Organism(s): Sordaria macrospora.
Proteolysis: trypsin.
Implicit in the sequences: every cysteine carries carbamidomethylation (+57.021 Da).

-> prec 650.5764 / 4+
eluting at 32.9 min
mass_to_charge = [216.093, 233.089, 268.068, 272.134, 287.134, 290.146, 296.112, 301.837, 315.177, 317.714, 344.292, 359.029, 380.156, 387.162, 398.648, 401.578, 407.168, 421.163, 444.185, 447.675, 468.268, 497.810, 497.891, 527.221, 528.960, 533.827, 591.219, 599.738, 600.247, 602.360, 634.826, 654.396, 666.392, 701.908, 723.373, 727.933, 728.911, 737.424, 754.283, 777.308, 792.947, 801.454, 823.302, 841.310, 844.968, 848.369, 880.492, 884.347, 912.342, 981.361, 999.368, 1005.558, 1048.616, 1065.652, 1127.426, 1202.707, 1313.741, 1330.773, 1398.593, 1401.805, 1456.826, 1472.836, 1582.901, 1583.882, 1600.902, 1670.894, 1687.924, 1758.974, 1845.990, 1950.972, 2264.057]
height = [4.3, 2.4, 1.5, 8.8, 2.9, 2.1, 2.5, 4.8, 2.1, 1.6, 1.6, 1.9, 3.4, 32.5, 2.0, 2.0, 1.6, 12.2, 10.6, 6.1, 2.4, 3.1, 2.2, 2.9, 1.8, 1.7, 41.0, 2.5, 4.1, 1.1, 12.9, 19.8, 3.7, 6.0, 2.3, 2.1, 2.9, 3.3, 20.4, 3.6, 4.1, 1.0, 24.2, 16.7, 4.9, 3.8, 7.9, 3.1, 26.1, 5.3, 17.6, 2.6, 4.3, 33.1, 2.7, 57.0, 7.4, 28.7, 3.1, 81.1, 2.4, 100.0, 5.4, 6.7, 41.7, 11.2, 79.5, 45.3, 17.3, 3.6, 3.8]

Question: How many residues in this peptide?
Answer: It contains 24 residues.

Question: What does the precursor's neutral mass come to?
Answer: Computed: 2598.276 Da. Method: (m/z − 1.00728) × 4.

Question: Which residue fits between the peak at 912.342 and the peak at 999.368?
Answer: The observed gap, 87.026, agrees with the residue mass of serine (S), 87.032.

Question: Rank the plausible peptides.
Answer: RDN[Deamidated]GM[Oxidation]YSASQAAQHAALRPPLATR (confident)

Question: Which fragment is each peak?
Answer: 1472.836: y(14); 1401.805: y(13); 1687.924: y(16); 1202.707: y(11); 1758.974: y(17); 1600.902: y(15); 591.219: b(5); 1065.652: y(10); 387.162: b(3); 1330.773: y(12); 912.342: b(8); 823.302: b(7)-H2O; 754.283: b(6); 654.396: y(6); 999.368: b(9); 1845.990: y(18); 841.310: b(7); 421.163: b(7)^2; 1670.894: y(16)-NH3; 444.185: b(4); 272.134: b(2); 1313.741: y(12)-NH3; 1583.882: y(15)-NH3; 447.675: b(8)-H2O^2; 1582.901: y(15)-H2O; 981.361: b(9)-H2O; 1048.616: y(10)-NH3; 497.810: y(9)^2; 287.134: int. ASQ; 527.221: b(5)-CH4SO; 1127.426: b(10); 296.112: b(5)^2; 599.738: b(11)^2; 727.933: y(14)-H2O^2; 401.578: y(11)^3

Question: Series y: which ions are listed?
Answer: y6, y9, y10, y11, y12, y13, y14, y15, y16, y17 and y18.

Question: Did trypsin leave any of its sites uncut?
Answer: Number missed: 1, directly after R1.

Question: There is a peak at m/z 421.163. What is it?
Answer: mz=421.163; ion=b(7)^2; description=the first 7 residues (RDNGMYS), charge 2+

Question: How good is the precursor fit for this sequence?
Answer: Referenced to the computed m/z of 650.5753, the error is +1.7 ppm.